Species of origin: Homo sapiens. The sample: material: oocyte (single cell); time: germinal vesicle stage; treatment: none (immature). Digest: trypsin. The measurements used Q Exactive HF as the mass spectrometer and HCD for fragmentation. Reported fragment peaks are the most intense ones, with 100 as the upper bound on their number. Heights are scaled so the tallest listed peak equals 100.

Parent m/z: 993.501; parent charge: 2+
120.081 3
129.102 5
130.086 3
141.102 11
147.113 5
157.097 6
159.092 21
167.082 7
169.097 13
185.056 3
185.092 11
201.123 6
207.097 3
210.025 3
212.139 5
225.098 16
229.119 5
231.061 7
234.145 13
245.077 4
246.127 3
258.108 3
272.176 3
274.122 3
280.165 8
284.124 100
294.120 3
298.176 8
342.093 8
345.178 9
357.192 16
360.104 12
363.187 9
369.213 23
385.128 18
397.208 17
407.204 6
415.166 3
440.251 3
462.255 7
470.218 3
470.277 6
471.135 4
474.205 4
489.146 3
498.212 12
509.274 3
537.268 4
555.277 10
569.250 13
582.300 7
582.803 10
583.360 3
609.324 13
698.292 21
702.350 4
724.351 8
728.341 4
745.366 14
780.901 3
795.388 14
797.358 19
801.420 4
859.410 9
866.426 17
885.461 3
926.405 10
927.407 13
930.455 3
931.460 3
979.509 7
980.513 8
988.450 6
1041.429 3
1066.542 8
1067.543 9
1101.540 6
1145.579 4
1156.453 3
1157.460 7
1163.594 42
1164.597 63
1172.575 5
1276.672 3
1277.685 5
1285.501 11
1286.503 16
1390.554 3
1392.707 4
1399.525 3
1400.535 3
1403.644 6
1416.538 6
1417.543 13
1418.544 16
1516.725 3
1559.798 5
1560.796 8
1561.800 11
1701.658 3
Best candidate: LWILC(+57.02)QALENPNC(+57.02)NLK
Certainty: 85%
Mods: carbamidomethylation on C5 and carbamidomethylation on C13; Chemical formula: C87H140N24O25S2; Share of listed intensity explained: 9%; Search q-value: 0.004; Protein: NACHT, LRR and PYD domains-containing protein 7 (NLRP7, Q8WX94); Position in protein: 919-934; Neutral mass: 1984.987 Da; Peptide ends: one end was not made by the enzyme; Order not shown by the fragments: L1-Q6, P11-L15
What each peak is: y1 = 147.113 | y6 = 745.366 | y7 = 859.410 | y8 = 988.450 | y9 = 1101.540 | y10 = 1172.575 | b7 = 885.461 | y1-H2O = 129.102 | y1-NH3 = 130.086 | y6-NH3 = 728.341 | a2 = 272.176 | imm. W = 159.092